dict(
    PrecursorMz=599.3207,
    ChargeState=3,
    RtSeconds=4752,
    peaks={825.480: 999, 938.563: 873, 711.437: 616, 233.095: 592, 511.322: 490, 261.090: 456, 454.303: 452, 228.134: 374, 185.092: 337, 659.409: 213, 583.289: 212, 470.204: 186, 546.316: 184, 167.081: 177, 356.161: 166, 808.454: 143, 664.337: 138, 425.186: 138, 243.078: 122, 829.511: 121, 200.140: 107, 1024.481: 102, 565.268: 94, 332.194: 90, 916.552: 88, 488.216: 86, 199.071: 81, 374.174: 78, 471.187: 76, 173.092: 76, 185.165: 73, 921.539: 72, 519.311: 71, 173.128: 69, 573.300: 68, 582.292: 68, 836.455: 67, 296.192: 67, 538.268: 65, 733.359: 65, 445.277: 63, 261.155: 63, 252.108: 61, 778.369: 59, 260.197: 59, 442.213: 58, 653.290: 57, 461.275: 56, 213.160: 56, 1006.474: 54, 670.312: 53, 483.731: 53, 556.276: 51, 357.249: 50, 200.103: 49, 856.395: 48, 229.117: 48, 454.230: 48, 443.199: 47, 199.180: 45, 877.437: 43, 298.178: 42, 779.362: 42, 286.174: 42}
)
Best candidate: NHVVDVSESGLITIAGGK
Confidence: high
Mods: none | Chemical formula: C77H130N22O27 | Calculated monoisotopic mass: 1794.9476 Da | Mass error: -4.1 ppm | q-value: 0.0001
Annotation: y7 = 659.409, y6 = 546.316, b6 = 664.337, y9 = 829.511, b10 = 1024.481, b5 = 565.268, y4 = 332.194, y10 = 916.552, b7-H2O = 733.359, y5 = 445.277, y3 = 261.155, b2 = 252.108, b10-H2O = 1006.474

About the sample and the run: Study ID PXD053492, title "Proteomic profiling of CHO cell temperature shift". Material from Cricetulus griseus was analysed. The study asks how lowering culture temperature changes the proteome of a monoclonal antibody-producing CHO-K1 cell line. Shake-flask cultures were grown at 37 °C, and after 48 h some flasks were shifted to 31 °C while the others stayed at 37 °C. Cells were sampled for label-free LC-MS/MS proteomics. Sample details: strain: CHO-K1 (monoclonal antibody producing); material: cells; medium: SFM-II; treatment: temperature shift to 31 °C. Digest: trypsin. The measurements used Orbitrap Eclipse as the mass spectrometer and HCD for fragmentation.